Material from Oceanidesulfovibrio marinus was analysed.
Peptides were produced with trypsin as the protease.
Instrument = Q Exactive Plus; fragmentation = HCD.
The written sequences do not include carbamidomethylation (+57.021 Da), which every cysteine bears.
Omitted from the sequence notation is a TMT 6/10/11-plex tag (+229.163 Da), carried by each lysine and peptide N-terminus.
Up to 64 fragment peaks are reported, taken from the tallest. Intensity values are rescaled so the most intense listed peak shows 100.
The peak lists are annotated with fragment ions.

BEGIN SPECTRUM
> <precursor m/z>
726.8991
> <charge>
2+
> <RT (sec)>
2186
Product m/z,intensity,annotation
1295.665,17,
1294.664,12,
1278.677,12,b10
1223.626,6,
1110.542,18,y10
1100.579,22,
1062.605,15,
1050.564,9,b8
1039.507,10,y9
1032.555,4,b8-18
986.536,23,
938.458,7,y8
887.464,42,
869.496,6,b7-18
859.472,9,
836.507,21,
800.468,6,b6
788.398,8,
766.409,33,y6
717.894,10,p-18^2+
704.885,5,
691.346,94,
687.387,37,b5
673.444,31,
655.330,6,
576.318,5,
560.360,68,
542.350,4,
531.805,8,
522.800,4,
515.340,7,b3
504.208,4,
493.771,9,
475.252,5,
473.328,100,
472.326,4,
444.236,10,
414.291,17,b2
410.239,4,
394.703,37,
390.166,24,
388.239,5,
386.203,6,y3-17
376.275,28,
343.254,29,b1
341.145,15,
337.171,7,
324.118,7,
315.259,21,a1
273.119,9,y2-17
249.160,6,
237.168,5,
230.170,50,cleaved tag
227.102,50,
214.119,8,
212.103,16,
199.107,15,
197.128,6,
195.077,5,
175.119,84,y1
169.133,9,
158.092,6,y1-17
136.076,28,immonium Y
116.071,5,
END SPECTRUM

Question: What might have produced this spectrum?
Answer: LATGDLSYIDR
Match probability: 99%

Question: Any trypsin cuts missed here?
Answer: None present.

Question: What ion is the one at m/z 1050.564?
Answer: The ion at m/z 1050.564 is b8, corresponding to the first 8 residues (LATGDLSY), charge 1+.

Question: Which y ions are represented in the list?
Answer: y1, y6, y8, y9 and y10.

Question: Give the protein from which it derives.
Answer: Phenylacetate--CoA ligase (DQK91_10110, A0A6P1ZHX6), residues 299 to 309.